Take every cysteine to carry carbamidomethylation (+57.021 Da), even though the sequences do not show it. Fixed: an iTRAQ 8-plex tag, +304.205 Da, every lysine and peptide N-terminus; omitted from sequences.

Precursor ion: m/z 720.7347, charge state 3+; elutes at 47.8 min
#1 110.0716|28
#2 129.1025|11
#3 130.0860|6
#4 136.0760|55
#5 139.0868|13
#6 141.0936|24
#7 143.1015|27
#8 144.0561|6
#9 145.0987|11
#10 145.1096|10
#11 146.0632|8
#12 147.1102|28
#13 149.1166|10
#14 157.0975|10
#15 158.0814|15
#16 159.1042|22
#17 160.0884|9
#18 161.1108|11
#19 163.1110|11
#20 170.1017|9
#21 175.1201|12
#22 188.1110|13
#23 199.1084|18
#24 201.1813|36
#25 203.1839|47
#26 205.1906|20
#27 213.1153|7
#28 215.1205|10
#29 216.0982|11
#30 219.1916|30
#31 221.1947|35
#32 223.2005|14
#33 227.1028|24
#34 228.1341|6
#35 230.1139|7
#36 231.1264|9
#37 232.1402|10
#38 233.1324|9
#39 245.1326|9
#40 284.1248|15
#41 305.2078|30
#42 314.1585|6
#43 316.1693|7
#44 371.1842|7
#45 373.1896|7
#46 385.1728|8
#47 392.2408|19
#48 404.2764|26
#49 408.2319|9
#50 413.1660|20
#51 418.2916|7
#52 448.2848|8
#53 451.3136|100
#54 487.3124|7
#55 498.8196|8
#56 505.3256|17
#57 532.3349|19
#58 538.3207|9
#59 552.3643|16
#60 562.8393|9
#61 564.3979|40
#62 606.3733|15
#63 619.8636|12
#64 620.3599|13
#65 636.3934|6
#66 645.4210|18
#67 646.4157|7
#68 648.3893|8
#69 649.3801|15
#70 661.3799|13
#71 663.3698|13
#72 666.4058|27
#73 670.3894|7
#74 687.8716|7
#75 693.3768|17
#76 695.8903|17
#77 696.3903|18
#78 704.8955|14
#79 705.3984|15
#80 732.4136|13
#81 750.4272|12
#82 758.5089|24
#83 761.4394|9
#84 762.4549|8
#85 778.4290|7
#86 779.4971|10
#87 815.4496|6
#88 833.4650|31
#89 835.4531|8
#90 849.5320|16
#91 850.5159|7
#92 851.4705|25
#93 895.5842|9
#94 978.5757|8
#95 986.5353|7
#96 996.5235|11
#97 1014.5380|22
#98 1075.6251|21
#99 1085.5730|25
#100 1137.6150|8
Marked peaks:
mz,ion
451.31,y1 +K
564.40,y2 +L
849.53,y5 +GEV
978.58,y6 +E
1075.63,y7 +P
538.32,y7^2
392.24,b1 +S
505.33,b2 +I
606.37,b3 +T
750.43,b5 +GS
851.47,b6 +T
1014.54,b7 +Y
1085.57,b8 +A
487.31,b2-H2O
732.41,b5-H2O
833.47,b6-H2O
996.52,b7-H2O
986.54,a7
284.12,internal PEG
413.17,internal PEGE
136.08,Y immonium
Peptide: SITGSTYAPEGEVLK, probability 0.99
PTMs: only the fixed ones
Formula: C82[13C]14H158N22[15N]2O31
Precursor mass error: -5.2 ppm
Share of listed intensity explained: 31%
Bonds covered: 11 of 14
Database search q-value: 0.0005
Precursor neutral mass: 2159.182 Da

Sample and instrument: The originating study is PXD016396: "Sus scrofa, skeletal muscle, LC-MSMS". Taxon: Sus scrofa domesticus. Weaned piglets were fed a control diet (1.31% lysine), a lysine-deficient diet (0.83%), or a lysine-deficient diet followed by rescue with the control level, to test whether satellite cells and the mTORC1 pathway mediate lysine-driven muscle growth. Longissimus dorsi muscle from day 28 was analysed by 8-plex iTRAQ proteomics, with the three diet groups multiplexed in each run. Conditions of this sample: run type: fraction series; strain: Duroc x Landrace x Large White crossbred; material: longissimus dorsi skeletal muscle; multiplexed diets: control (1.31% lysine), lysine deficiency (0.83% lysine), lysine rescue, pooled reference; fraction: 10. enzyme=trypsin. The fragmentation method was HCD, and the measurements were made on Orbitrap Fusion.